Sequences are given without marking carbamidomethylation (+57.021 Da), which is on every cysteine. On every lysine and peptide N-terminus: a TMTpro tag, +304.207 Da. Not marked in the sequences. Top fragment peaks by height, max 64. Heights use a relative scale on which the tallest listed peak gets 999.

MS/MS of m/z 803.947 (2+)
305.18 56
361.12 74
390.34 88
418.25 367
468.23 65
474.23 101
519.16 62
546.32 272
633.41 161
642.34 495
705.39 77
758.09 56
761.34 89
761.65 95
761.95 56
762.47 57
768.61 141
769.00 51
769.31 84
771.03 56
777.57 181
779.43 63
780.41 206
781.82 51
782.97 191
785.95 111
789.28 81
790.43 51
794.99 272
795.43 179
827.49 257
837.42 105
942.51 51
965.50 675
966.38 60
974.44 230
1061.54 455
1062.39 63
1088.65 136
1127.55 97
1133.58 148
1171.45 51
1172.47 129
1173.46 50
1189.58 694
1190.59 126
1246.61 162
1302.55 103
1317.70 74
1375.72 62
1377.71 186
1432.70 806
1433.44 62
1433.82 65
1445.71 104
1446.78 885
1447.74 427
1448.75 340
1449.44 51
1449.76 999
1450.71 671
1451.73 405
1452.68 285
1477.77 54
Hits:
* LQSFGQPALADR - very strong, 99%
PTMs: only the fixed ones | Formula: C65[13C]7H116N18[15N]2O21 | Share of listed intensity explained: 47% | From protein: Ferredoxin reductase (KY5_2586c, A0A291Q848) | Position in protein: 333-344 | Precursor neutral mass: 1605.879 Da
Assignments:
- 361.12: y3
- 390.34: a1
- 418.25: b1
- 474.23: y4
- 546.32: b2
- 633.41: b3
- 642.34: y6
- 780.41: b4
- 794.99: p-H2O++
- 827.49: y8
- 837.42: b5
- 965.50: b6
- 966.38: b6 iso1
- 974.44: y9
- 1061.54: y10
- 1062.39: y10 iso1
- 1133.58: b8
- 1171.45: y11-H2O
- 1172.47: y11-NH3
- 1173.46: y11-NH3 iso1
- 1189.58: y11
- 1190.59: y11 iso1
- 1246.61: b9
- 1317.70: b10
- 1432.70: b11

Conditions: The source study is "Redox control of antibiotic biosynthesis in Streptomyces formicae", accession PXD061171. The biological material was derived from Streptomyces formicae. The sample: material: whole-cell biomass; medium: SFM agar; time: 5 days growth. Protein cleavage by trypsin. Run on Orbitrap Eclipse, fragmented with CID. Fragment tolerance: 0.5 m/z.